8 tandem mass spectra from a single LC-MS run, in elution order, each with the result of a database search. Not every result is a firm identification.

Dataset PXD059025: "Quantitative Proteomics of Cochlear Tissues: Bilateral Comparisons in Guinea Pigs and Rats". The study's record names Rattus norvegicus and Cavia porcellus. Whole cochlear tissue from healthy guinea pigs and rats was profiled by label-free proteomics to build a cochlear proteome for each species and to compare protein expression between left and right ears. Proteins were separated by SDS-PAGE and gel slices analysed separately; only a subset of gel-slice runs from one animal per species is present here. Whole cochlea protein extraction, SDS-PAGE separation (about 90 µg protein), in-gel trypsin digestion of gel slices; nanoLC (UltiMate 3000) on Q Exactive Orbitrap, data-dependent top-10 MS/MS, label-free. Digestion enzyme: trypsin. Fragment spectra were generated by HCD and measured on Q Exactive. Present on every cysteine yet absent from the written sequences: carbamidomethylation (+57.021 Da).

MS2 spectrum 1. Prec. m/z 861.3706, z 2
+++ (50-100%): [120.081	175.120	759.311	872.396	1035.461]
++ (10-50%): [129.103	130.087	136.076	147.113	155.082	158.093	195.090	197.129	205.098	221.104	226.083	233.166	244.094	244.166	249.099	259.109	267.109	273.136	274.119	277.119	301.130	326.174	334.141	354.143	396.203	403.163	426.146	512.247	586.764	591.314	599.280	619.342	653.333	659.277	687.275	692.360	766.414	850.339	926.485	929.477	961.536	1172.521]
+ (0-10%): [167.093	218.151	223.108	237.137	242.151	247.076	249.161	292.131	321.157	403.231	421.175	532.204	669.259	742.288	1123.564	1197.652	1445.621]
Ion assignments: y1 +R (175.120) | y4 +SSY (512.247) | y5 +S (599.280) | y6 +C (759.311) | y7 +L (872.396) | y8 +Y (1035.461) | y9 +H (1172.521) | y9(2+) (586.764) | y12 +GSE (1445.621) | b2 +(ac)-SF (277.119) | b3 +G (334.141) | b4 +S (421.175) | b6 +EH (687.275) | b7 +Y (850.339) | y1-NH3 (158.093) | y2-NH3 (321.157) | y6-NH3 (742.288) | b2-H2O (259.109) | b4-H2O (403.163) | b5-H2O (532.204) | b6-H2O (669.259) | a6 (659.277) | internal-FG (205.098) | internal-EH-H2O (249.099) | internal-EH (267.109) | internal-HY-CO (273.136) | internal-FGS-H2O (274.119) | internal-FGS (292.131) | internal-HY (301.130) | internal-SEH (354.143) | imm(F) (120.081) | imm(Y) (136.076)
Assignment: (ac)-SFGSEHYLCSSSYR [confident]
PTMs: acetylation on the N-terminus; Theoretical neutral mass: 1720.7151 Da; Order taken from the database: S1-F2, S11-Y13

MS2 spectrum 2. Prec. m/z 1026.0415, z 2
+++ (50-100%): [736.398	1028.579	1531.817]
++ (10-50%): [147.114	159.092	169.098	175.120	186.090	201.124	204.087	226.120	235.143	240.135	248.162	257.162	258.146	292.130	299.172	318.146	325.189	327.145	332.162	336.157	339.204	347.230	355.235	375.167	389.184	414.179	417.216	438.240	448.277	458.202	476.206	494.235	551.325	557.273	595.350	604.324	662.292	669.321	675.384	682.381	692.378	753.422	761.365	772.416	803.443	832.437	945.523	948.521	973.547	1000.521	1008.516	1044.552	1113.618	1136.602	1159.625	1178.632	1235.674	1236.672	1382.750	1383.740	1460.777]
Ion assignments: y1 +K (147.114) | y3 +YQ (438.240) | y4 +I (551.325) | y8 (1044.552) | y11 +PLQ (1382.750) | b3 +LGQ (299.172) | b7 (669.321) | y2-H2O (257.162) | y2-NH3 (258.146)
Assignment: LGQSDPAPLQHQLDIYQK [fairly confident]
PTMs: none; Theoretical neutral mass: 2050.0484 Da; Order taken from the database: L1-Q3, S4-A7, P8-Q10, H11-D14, Y16-Q17

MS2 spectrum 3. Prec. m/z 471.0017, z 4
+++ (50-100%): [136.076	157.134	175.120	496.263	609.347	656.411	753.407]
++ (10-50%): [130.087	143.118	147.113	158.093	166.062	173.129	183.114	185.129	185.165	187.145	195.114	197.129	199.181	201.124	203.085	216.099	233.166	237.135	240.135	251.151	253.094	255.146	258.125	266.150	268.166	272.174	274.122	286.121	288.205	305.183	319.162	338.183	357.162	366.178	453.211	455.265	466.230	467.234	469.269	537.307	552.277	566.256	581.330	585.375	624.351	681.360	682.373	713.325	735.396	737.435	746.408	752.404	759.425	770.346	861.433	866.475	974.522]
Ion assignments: y1 +R (175.120) | y2 +P (272.174) | y4 +SH (496.263) | y5 +L (609.347) | y6 +H (746.408) | y7 +D (861.433) | y8 +L (974.522) | b2 +VH (237.135) | b3 +T (338.183) | b4 +D (453.211) | b5 +V (552.277) | y1-NH3 (158.093) | y2-NH3 (255.146) | internal-LDH (366.178) | internal-VQQV (455.265)
Assignment: VHTDVQQVLDHLSHPR [confident]
PTMs: none; Theoretical neutral mass: 1879.9653 Da; Order taken from the database: V1-H2, Q6-V8, S13-H14

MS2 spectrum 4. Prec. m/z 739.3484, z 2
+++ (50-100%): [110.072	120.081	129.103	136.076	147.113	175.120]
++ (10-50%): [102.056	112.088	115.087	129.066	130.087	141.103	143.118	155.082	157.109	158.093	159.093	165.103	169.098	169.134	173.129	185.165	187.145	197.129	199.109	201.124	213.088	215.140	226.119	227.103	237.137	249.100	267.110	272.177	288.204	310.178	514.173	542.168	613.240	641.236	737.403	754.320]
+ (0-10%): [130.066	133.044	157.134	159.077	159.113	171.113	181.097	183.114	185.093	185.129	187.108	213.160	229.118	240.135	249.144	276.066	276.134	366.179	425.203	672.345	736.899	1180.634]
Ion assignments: y1 +K (147.113) | y2 +Y (310.178) | y3 +D (425.203) | b2 +CD (276.066) | b4 +EH (542.168) | b5 +V (641.236) | b6 +L (754.320) | y1-H2O (129.103) | y1-NH3 (130.087) | a1 (133.044) | a4 (514.173) | a5 (613.240) | internal-EHV (366.179) | imm(E) (102.056) | imm(H) (110.072) | imm(Y) (136.076) | imm(W) (159.093)
Assignment: CDEHVLWLDYK [confident]
PTMs: only the fixed ones; Theoretical neutral mass: 1476.6708 Da; Order taken from the database: C1-D2, E3-H4, W7-L8

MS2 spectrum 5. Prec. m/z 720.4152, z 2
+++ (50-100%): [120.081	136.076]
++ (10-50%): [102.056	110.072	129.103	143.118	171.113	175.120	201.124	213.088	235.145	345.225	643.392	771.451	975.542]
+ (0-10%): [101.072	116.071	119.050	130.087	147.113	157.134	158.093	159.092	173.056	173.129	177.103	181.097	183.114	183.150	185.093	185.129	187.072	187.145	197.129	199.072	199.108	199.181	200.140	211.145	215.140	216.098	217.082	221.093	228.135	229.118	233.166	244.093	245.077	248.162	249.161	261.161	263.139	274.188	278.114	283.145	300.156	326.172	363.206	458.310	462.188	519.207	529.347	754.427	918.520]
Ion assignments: y1 +K (147.113) | y2 +T (248.162) | b2 +VY (263.139) | y1-H2O (129.103) | y1-NH3 (130.087) | a2 (235.145) | internal-GGI (228.135) | internal-YGG (278.114) | imm(E) (102.056) | imm(F) (120.081) | imm(Y) (136.076)
Assignment: VYGGILFLSEITK [tentative]
Probable co-eluting peptide: LGEYGFQNALAVR [z=2] - b2 (171.113) | y1 (175.120) | y2 (274.188) | b3 (300.156) | y3 (345.225) | y4 (458.310) | y5 (529.347) | y6 (643.392) | y7 (771.451) | y8 (918.520) | y9 (975.542)

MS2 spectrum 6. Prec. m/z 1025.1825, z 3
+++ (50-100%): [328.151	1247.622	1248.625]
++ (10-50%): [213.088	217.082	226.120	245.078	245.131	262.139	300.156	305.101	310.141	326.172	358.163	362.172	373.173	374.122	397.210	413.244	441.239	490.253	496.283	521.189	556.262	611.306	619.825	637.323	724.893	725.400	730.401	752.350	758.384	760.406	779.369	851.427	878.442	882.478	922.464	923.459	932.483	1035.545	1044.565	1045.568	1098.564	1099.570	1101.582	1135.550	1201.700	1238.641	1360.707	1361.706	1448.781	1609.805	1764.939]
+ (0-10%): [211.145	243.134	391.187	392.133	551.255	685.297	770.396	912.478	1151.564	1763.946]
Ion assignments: y6 (730.401) | y10 (1044.565) | y11 +G (1101.582) | y12 +H (1238.641) | y12(2+) (619.825) | y14 +PL (1448.781) | y14(2+) (724.893) | y15(2+) +A (760.406) | y17 +PF (1763.946) | y17(2+) (882.478) | b2 +(ac)-MM (305.101) | b3 +S (392.133) | y12-NH3(2+) (611.306) | b3-H2O (374.122) | b4-H2O (521.189) | internal-DAL (300.156) | internal-DALL (413.244) | y14(2+) 13C (725.400) | y17 13C (1764.939)
Assignment: (ac)-MMSFSGADALLGSPFAPLHGGGSLHYALAR [fairly confident]
PTMs: acetylation on the N-terminus; Theoretical neutral mass: 3072.4950 Da; Order taken from the database: M1-M2, F4-S13, P14-F15, P17-L18, G21-L24, H25-R30

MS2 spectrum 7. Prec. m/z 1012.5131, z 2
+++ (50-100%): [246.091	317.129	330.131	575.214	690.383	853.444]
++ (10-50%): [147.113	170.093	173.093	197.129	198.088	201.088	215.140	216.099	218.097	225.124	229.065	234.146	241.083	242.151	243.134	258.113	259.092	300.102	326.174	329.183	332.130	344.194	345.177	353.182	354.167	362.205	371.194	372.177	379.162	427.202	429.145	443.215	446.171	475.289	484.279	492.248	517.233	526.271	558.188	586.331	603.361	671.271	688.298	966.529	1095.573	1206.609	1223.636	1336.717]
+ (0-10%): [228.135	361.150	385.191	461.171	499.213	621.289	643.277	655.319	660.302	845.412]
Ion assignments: y1 +K (147.113) | y2 +S (234.146) | y3 +Q (362.205) | y4 +I (475.289) | y6 +SQ (690.383) | y7 +Y (853.444) | y8 +I (966.529) | y9 +E (1095.573) | y10 +Q (1223.636) | y11 +I (1336.717) | b2 +NM (246.091) | b3 +A (317.129) | b4 +E (446.171) | b5 +E (575.214) | b6 +I (688.298) | y3-H2O (344.194) | y3-NH3 (345.177) | y10-NH3 (1206.609) | b2-NH3 (229.065) | b3-NH3 (300.102) | b4-NH3 (429.145) | b5-NH3 (558.188) | b6-NH3 (671.271) | a2 (218.097) | a6 (660.302) | internal-AE-CO (173.093) | internal-SQ-H2O (198.088) | internal-AE (201.088) | internal-EI-CO (215.140) | internal-SQ (216.099) | internal-EI-H2O (225.124) | internal-EE-H2O (241.083) | internal-IQ (242.151) | internal-EI (243.134) | internal-EE (259.092) | internal-SQI (329.183) | internal-AEE (330.131) | internal-MAE (332.130) | internal-IQE-H2O (353.182) | internal-EEI-H2O (354.167) | internal-YSQ-H2O (361.150) | internal-IQE (371.194) | internal-EEI (372.177) | internal-YSQ (379.162) | internal-AEEI (443.215) | internal-MAEE (461.171) | internal-EIIQ (484.279) | internal-IYSQ (492.248)
Assignment: NMAEEIIQEIYSQIQSK [confident]
PTMs: none; Theoretical neutral mass: 2022.9932 Da; Order taken from the database: N1-M2, S12-Q13

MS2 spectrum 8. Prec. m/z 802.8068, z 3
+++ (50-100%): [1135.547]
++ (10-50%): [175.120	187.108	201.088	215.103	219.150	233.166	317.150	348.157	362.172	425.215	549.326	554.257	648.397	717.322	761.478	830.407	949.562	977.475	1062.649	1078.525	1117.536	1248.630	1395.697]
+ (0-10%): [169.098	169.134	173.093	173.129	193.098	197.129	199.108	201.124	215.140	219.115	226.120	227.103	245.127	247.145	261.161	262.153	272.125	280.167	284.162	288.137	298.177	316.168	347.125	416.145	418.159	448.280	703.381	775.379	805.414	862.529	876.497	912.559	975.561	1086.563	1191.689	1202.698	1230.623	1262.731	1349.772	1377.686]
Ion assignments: y6 (761.478) | y7 +D (876.497) | y8 +V (975.561) | y10 +NL (1202.698) | y11 +F (1349.772) | b2 +FV (247.145) | b3-H2O (316.168) | a2 (219.150)
Assignment: FVSLVTPVTLFNLVDTFPLRK [fairly confident]
PTMs: none; Theoretical neutral mass: 2405.3723 Da; Order taken from the database: F1-V2, S3-L10, N12-L13, T16-K21